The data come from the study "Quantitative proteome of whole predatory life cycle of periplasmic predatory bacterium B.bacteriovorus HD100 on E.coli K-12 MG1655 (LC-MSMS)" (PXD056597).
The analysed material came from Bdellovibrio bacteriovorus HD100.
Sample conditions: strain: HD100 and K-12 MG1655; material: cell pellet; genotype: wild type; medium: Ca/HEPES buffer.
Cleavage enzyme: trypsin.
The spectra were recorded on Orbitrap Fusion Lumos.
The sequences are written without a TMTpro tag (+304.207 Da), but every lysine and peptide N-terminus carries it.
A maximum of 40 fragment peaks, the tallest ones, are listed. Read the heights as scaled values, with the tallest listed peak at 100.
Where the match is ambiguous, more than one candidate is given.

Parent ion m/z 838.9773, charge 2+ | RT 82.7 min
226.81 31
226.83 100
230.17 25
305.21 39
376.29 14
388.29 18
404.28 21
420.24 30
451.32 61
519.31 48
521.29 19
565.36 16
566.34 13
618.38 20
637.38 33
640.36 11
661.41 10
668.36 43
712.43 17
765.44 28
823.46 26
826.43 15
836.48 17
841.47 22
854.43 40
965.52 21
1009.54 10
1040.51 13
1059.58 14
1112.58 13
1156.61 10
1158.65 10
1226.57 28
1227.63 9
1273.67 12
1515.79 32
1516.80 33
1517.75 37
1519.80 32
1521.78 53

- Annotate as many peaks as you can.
  305.21 -> intact tag; 376.29 -> a1; 404.28 -> b1; 451.32 -> y1; 519.31 -> b2; 521.29 -> y6-H2O++; 565.36 -> y2; 618.38 -> b3; 712.43 -> y3; 765.44 -> b4; 823.46 -> y4-H2O; 836.48 -> b5; 841.47 -> y4; 965.52 -> b6; 1059.58 -> y6; 1158.65 -> y7; 1273.67 -> y8

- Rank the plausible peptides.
  VDVFAEFNK - 99%
Further peaks fit a co-eluting peptide: DTFWWADK (2+, m/z 838.95): 566.34 -> y2; 637.38 -> y3; 668.36 -> b3; 854.43 -> b4; 1009.54 -> y5; 1040.51 -> b5; 1156.61 -> y6; 1226.57 -> b7